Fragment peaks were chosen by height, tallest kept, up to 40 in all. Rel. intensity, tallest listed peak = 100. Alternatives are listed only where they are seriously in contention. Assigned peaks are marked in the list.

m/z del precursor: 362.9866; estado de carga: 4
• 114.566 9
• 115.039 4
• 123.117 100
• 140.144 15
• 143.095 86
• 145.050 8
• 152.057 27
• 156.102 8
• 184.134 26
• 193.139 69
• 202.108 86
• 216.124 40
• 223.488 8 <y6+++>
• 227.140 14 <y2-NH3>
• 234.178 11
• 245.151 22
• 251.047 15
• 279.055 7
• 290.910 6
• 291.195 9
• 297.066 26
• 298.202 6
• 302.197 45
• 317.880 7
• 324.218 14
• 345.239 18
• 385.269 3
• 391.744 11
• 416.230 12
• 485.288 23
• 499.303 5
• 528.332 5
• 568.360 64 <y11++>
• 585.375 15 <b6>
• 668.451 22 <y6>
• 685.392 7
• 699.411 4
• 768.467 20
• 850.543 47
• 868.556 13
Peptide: KGKTAVPVAKPKPK (confidence 0.60); else something unlisted (confidence 0.40)
Precursor neutral mass: 1447.917 Da

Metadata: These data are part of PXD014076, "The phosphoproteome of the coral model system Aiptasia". The sample comes from Exaiptasia diaphana. Conditions of this sample: material: whole anemones; extract: TiO2 phosphopeptide enrichment after high pH fractionation. The peptides result from digestion with trypsin. Fragment m/z values are singly charged equivalents where a charge could be assigned, and as recorded otherwise.